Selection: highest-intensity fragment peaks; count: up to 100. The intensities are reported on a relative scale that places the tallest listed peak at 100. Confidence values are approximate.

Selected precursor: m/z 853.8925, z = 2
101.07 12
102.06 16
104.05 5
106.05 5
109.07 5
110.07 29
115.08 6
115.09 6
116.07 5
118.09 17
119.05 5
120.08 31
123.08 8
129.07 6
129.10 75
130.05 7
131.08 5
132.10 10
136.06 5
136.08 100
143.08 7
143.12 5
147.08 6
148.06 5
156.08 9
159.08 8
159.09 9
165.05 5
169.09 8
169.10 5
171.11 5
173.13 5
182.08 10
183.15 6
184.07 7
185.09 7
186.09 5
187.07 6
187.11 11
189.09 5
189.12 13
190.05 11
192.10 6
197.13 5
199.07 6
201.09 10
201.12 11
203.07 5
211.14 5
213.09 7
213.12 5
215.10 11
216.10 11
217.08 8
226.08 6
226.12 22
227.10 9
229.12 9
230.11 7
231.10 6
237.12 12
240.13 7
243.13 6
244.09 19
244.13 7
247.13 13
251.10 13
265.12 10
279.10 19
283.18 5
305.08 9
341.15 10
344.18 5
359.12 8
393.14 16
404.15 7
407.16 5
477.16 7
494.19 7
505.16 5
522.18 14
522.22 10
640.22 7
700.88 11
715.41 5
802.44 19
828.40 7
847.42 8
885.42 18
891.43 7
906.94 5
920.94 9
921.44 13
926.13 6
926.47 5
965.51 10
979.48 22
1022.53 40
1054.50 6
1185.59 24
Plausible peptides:
1) YDNEYGYSNRVVDL (confident)
Modified residues: none
Theoretical neutral mass: 1705.7584 Da
Error: +7.1 ppm
Intensity explained: 30%
Bond coverage: 9 of 13
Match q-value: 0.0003
Measured neutral mass: 1705.770 Da
Order taken from the database: Y1-D2, N9-V12
Assigned peaks: 132.10: y1, 247.13: y2, 715.41: y6, 802.44: y7, 965.51: y8, 1022.53: y9, 1185.59: y10, 279.10: b2, 393.14: b3, 522.18: b4, 229.12: y2-H2O, 505.16: b4-NH3, 251.10: a2, 494.19: a4, 359.12: internal DNE, 407.16: internal NEY, 102.06: imm. E, 136.08: imm. Y

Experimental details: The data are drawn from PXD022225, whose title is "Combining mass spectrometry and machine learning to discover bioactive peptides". This one is from Mus musculus. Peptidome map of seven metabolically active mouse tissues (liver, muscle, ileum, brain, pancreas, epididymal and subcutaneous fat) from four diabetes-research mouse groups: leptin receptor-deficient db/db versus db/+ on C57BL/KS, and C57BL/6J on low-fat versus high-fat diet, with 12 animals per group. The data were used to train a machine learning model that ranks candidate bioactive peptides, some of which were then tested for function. Heat-stabilized tissue extracted with 0.5% acetic acid or 6 M urea, 10 kDa MWCO filtration, C8 StageTips, no reduction/alkylation; nano-LC C18 160 min gradient on Q Exactive/QE HF, top6 HCD DDA. Recorded for this sample: material: brain; strain: C57BL/KS; genotype: Lepr db/+; health: lean control; time: age 15 weeks. The spectra come from peptides that were not subjected to protease digestion. Peptides were fragmented with HCD.